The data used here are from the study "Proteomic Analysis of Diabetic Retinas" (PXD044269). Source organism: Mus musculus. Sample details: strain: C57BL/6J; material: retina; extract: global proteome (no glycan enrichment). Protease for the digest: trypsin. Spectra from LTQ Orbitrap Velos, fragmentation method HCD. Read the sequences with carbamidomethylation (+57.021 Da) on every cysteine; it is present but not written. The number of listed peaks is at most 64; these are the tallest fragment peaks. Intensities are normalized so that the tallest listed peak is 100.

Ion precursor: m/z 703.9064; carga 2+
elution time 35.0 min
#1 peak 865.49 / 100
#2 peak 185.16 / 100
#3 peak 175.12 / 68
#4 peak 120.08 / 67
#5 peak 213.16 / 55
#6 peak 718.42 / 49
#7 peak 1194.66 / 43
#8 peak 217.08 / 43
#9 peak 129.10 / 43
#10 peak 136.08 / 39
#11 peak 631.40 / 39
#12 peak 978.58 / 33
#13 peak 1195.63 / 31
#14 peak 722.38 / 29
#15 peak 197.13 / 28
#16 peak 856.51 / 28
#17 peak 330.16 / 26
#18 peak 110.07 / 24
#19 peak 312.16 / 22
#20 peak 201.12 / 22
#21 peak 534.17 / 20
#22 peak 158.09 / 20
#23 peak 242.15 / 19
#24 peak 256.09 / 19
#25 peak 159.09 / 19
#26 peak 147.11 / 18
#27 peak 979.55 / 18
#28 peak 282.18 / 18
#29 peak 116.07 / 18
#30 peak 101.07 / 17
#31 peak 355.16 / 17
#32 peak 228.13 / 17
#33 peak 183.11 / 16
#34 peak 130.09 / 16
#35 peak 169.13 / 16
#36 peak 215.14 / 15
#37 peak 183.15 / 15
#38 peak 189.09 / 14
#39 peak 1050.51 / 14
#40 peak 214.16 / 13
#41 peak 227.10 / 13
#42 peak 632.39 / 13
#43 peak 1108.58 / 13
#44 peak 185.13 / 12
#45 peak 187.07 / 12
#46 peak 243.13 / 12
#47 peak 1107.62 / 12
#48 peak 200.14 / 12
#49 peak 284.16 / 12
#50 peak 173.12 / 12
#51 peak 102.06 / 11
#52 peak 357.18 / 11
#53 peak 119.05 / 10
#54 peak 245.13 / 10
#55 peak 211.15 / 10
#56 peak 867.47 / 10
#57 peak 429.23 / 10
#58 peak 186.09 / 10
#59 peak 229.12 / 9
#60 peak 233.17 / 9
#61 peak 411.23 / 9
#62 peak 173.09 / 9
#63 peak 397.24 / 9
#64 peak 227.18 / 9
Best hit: VLSEIFSPVLFR
Confidence in the match: secure, 99%
Modifications: none
Molecular formula: C68H107N15O17
Calculated monoisotopic mass: 1405.7969 Da
Precursor error: +0.9 ppm
Intensity explained: 56%
Observed mass: 1405.798 Da
Order not shown by the fragments: V1-L2, P8-F11
Annotation: 102.06 immonium E, 120.08 immonium F, 158.09 y1-NH3, 169.13 internal PV-CO, 175.12 y1, 183.11 internal LS-H2O, 185.16 a2, 189.09 internal SE-CO, 197.13 internal PV, 201.12 internal LS, 213.16 b2, 215.14 internal EI-CO, 217.08 internal SE, 243.13 internal EI, 282.18 b3-H2O, 330.16 internal LSE, 397.24 internal SPVL, 411.23 b4-H2O, 429.23 b4, 631.40 y5, 718.42 y6, 865.49 y7, 978.58 y8, 1107.62 y9, 1194.66 y10